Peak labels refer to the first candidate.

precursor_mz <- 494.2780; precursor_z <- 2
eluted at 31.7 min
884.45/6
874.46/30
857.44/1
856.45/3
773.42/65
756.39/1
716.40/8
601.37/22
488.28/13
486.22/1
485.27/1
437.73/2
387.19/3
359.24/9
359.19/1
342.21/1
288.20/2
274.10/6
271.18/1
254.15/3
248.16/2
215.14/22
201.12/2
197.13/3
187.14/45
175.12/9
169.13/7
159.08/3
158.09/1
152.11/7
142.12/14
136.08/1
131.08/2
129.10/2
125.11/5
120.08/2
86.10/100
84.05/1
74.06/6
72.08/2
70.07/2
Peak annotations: 175.12 = y1+ +R, 288.20 = y2+ +L, 359.24 = y3+ +A, 488.28 = y4+ +E, 601.37 = y5+ +L, 716.40 = y6+ +D, 773.42 = y7+ +G, 874.46 = y8+ +T, 437.73 = y8++, 215.14 = b2+ +LT, 387.19 = b4+ +GD, 158.09 = y1-NH3+, 271.18 = y2-NH3+, 342.21 = y3-NH3+, 756.39 = y7-NH3+, 856.45 = y8-H2O+, 857.44 = y8-NH3+, 197.13 = b2-H2O+, 254.15 = b3-H2O+, 187.14 = a2+, 359.19 = a4+, 485.27 = p-H2O++, 131.08 = internal TG-CO, 159.08 = internal TG, 274.10 = internal TGD, 74.06 = imm(T), 84.05 = imm(E-H2O), 86.10 = imm(L/I)
Top candidate: LTGDLEALR (99%)
Modifications: none | Molecular formula: C42H74N12O15 | Monoisotopic mass: 986.5397 Da | Precursor mass error: +1.8 ppm | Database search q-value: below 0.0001 | Protein match: Outer membrane protein assembly factor BamA (bamA, Q7N8N9) | Location: 219-227 | Order not shown by the fragments: none

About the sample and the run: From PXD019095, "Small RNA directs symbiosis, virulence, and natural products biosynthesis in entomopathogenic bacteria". Taxon: Photorhabdus laumondii. Digestion protease: trypsin. Data acquired on Q Exactive.